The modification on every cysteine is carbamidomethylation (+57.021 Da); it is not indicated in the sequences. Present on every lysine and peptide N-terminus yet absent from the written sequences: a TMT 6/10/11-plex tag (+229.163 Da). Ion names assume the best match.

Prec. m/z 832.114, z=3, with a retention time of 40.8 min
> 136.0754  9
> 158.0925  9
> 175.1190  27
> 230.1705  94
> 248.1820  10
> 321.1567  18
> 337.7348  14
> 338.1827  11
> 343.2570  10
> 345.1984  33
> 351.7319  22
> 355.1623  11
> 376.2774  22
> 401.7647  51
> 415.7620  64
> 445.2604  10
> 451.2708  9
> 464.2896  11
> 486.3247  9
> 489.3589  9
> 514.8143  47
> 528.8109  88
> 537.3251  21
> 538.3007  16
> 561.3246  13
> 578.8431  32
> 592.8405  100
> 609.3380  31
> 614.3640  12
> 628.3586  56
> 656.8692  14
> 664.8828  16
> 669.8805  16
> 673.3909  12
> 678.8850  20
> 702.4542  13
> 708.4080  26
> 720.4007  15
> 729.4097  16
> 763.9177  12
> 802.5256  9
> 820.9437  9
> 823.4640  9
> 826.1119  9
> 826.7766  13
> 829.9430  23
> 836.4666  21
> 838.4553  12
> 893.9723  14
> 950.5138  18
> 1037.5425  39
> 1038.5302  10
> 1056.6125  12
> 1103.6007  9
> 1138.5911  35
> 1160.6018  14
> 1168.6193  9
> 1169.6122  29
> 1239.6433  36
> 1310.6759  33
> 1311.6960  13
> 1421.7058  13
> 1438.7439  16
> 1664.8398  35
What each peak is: 175.1190 y1, 338.1827 y2, 451.2708 y3, 538.3007 y4, 609.3380 y5, 708.4080 y6, 836.4666 y7, 950.5138 y8, 1037.5425 y9, 1138.5911 y10, 1239.6433 y11, 1310.6759 y12, 1438.7439 y13, 1664.8398 y15, 345.1984 b1, 702.4542 b2, 351.7319 b2++, 415.7620 b3++, 464.2896 b4++, 1056.6125 b5, 528.8109 b5++, 592.8405 b6++, 628.3586 b7++, 678.8850 b8++, 729.4097 b9++, 829.9430 b11++, 893.9723 b12++, 158.0925 y1-NH3, 321.1567 y2-NH3, 1421.7058 y13-NH3, 669.8805 b8-H2O++, 720.4007 b9-H2O++, 763.9177 b10-H2O++, 820.9437 b11-H2O++, 802.5256 a3, 826.1119 prec-H2O+++, 355.1623 int. QPE, 486.3247 int. KQ, 136.0754 imm(Y), 230.1705 cleaved tag
Proposed peptide: DKQPEQATTSNQVASLYR
Chance of being right: 0.99
Share of listed intensity explained: 72%; Bonds covered: 17 of 17; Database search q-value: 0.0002; Protein: DNA ligase 1 (Lig1, P37913); Protein's organism: Mus musculus; Neutral mass: 2493.320 Da; Residues the ladder does not order: none

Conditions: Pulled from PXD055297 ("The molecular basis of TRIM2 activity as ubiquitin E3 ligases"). The study covers Homo sapiens and Mus musculus. The sample: method: TMT isobaric labelling, high pH reversed-phase fractionation, nanoLC-MS/MS DDA; fraction: fraction 10. Digestion: trypsin. Which fragmentation method? HCD.